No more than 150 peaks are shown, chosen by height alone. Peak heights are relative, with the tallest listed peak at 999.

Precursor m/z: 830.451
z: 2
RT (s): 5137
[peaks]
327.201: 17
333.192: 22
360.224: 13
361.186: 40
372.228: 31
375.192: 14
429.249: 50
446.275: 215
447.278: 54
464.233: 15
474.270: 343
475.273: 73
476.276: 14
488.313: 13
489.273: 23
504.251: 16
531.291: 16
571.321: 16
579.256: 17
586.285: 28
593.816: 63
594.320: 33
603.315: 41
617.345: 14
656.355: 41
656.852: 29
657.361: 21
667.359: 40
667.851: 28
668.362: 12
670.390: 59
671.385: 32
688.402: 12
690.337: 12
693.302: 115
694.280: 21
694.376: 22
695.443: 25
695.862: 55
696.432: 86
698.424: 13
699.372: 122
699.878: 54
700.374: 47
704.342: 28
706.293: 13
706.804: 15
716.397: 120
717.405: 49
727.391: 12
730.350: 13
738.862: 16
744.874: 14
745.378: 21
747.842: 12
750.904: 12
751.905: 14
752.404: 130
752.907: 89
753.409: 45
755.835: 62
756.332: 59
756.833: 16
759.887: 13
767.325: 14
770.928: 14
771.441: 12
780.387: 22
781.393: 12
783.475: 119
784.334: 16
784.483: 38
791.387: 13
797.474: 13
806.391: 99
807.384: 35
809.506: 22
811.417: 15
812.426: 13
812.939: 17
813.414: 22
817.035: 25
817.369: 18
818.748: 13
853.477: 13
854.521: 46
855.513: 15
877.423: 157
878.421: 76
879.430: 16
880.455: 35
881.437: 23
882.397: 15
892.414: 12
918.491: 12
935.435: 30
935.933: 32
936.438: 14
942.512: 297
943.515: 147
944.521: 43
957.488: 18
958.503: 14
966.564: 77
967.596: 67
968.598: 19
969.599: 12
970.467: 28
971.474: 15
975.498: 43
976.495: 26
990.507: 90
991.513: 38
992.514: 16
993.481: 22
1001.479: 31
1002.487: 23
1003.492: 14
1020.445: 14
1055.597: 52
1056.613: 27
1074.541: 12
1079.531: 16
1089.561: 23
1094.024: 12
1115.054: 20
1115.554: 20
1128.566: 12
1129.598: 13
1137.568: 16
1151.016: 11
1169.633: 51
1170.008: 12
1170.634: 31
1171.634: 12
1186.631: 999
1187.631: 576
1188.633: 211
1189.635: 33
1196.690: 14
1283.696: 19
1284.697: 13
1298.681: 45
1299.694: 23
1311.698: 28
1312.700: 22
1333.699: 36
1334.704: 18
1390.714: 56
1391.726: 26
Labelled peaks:
* 464.233 = y4
* 579.256 = y5 +D
* 693.302 = y6 +N
* 806.391 = y7 +I
* 877.423 = y8 +A
* 990.507 = y9 +I
* 1089.561 = y10 +V
* 1186.631 = y11 +P
* 593.816 = y11^2
* 1333.699 = y12 +F
* 667.359 = y12^2
* 1390.714 = y13 +G
* 695.862 = y13^2
* 752.404 = y14^2 +L
* 327.201 = b4
* 474.270 = b5 +F
* 571.321 = b6 +P
* 670.390 = b7 +V
* 783.475 = b8 +I
* 854.521 = b9 +A
* 967.596 = b10 +I
* 1283.696 = b13 +NDS
* 446.275 = a5
* 447.278 = a5 13C
* 475.273 = b5 13C
* 476.276 = b5 13C2
* 594.320 = y11^2 13C
* 752.907 = y14^2 13C
* 753.409 = y14^2 13C2
* 784.483 = b8 13C
* 878.421 = y8 13C
* 879.430 = y8 13C2
* 968.598 = b10 13C
* 969.599 = b10 13C2
* 991.513 = y9 13C
* 992.514 = y9 13C2
* 1187.631 = y11 13C
* 1188.633 = y11 13C2
* 1189.635 = y11 13C3
* 1284.697 = b13 13C
* 1334.704 = y12 13C
* 1391.726 = y13 13C
First choice: GVLGFPVIAINDSQ(+0.98)TK
Probability: 0.95
Runners-up: none found
Molecular formula: C75H122N18O24
Monoisotopic mass: 1658.8879 Da
Intensity explained: 57%
Bond coverage: 12 of 15
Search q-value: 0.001
Measured neutral mass: 1658.887 Da

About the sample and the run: The proteins underwent trypsin digestion. Fragmentation by CID; spectra measured on LTQ Orbitrap Velos.